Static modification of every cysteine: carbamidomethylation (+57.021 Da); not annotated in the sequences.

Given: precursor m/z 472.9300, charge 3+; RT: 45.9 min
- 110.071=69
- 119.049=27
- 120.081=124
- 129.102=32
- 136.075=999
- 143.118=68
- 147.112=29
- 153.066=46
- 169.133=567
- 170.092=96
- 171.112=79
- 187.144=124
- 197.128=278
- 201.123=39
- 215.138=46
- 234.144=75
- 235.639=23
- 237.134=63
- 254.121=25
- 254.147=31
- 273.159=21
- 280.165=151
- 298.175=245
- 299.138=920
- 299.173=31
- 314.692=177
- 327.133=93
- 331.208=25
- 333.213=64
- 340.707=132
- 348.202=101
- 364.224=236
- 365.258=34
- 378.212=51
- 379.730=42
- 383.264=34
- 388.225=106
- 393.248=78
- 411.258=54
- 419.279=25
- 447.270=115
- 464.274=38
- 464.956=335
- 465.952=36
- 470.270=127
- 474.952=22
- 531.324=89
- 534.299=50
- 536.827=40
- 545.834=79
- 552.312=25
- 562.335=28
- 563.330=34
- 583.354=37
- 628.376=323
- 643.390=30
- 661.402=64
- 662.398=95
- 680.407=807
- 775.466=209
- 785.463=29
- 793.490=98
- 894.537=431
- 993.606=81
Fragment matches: {"147.112": "y1+", "234.144": "y2+", "333.213": "y3+", "470.270": "y4+", "235.639": "y4++", "583.354": "y5+", "680.407": "y6+", "340.707": "y6++", "793.490": "y7+", "894.537": "y8+", "993.606": "y9+", "545.834": "y10++", "364.224": "y10+++", "327.133": "b2+", "129.102": "y1-H2O+", "662.398": "y6-H2O+", "536.827": "y10-H2O++", "299.138": "a2+", "169.133": "int. PV-CO", "187.144": "int. TI-CO", "197.128": "int. PV", "201.123": "int. VT", "215.138": "int. TI", "237.134": "int. HV", "280.165": "int. PVT-H2O", "298.175": "int. PVT", "348.202": "int. PLH", "411.258": "int. PVTI", "447.270": "int. PLHV", "534.299": "int. PLHVS", "110.071": "H immonium", "136.075": "Y immonium"}
Peptide call: YYPVTIPLHVSK
Assignment confidence: high
PTMs: none
Calculated monoisotopic mass: 1415.7813 Da
Precursor mass error: -9.2 ppm
Species: Homo sapiens
Order not shown by the fragments: none

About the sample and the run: Material from Homo sapiens was analysed. The experiment used HCD for fragmentation.